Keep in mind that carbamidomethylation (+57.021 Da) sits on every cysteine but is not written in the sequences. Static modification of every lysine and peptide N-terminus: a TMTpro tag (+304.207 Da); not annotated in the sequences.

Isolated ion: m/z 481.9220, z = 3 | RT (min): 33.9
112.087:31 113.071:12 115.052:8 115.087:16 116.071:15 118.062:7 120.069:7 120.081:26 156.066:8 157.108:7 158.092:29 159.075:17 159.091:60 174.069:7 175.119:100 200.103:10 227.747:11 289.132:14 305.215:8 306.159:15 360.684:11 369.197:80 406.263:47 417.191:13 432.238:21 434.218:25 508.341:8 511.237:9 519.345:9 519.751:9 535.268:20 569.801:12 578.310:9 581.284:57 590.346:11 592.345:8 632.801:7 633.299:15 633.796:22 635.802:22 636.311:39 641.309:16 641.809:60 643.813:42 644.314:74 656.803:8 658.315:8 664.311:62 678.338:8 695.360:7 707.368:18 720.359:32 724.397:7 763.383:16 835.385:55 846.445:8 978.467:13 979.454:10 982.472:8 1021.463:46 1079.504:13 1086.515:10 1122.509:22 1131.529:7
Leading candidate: TWDRFQMR, probability 99%
Modified residues: only the fixed ones
Molecular formula: C58[13C]7H99N17[15N]2O16S
Calculated mass: 1442.7413 Da
Mass error: +2.0 ppm
Matched intensity: 52%
Source protein: Small ribosomal subunit protein uS10 (RPS20, P60866)
Protein positions: 76-83
Stretches of unproven order: none
Annotated peaks: 175.119 is y1, 306.159 is y2, 434.218 is y3, 581.284 is y4, 369.197 is y5 2+, 519.751 is y7 2+, 406.263 is b1, 592.345 is b2, 707.368 is b3, 432.238 is b4 2+, 569.801 is b6 2+, 157.108 is y1-H2O, 158.092 is y1-NH3, 289.132 is y2-NH3, 417.191 is y3-NH3, 720.359 is y5-NH3, 360.684 is y5-NH3 2+, 835.385 is y6-NH3, 1021.463 is y7-NH3, 511.237 is y7-NH3 2+, 846.445 is b4-NH3, 112.087 is imm. R-NH3, 120.081 is imm. F, 159.091 is imm. W, 305.215 is cleaved tag

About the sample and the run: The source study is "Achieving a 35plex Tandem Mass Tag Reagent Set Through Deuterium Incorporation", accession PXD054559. Sample from Homo sapiens. Conditions of this sample: material: cells. The peptides come from proteins digested with trypsin. Fragment ions were generated by HCD.